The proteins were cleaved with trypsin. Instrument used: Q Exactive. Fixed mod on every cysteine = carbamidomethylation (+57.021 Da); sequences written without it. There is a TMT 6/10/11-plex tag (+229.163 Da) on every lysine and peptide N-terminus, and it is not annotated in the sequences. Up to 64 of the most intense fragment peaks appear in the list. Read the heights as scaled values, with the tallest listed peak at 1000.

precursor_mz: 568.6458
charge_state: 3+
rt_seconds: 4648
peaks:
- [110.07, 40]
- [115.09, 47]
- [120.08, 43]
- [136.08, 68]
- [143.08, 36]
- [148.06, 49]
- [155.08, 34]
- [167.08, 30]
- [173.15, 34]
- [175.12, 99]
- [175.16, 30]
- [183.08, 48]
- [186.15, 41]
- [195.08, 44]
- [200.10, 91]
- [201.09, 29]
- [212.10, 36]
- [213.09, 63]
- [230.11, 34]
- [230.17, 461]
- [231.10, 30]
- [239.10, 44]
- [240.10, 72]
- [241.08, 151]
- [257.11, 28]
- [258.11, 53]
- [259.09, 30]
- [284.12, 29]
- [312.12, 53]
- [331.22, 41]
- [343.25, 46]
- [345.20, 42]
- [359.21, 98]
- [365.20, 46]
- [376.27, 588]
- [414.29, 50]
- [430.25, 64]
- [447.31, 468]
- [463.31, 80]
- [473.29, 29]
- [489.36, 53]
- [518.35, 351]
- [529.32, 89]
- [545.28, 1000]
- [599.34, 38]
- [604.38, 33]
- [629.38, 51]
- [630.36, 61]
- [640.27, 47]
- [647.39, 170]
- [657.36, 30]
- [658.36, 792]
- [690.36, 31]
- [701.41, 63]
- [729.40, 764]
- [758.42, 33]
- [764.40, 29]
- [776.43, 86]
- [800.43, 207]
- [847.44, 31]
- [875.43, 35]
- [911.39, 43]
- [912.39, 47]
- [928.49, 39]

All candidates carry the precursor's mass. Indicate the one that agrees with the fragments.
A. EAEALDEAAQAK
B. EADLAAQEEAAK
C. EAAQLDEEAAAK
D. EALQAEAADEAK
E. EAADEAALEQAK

Best fit: B

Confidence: 99%
Peak labels: {"internal AA-CO": 115.09, "internal AA": 143.08, "internal EA-H2O": 183.08, "internal AQ": 200.10, "internal EA": 201.09, "internal QE-CO": 230.11, "whole tag": 230.17, "internal EE-CO": 231.10, "internal QE-H2O": 240.10, "internal EE-H2O": 241.08, "internal QE": 258.11, "internal EE": 259.09, "a1": 331.22, "b1": 359.21, "y1": 376.27, "b2": 430.25, "y2": 447.31, "y3": 518.35, "b3": 545.28, "y4-H2O": 629.38, "y4-NH3": 630.36, "y4": 647.39, "b4": 658.36, "b5": 729.40, "y5-H2O": 758.42, "y5": 776.43, "b6": 800.43, "b7": 928.49}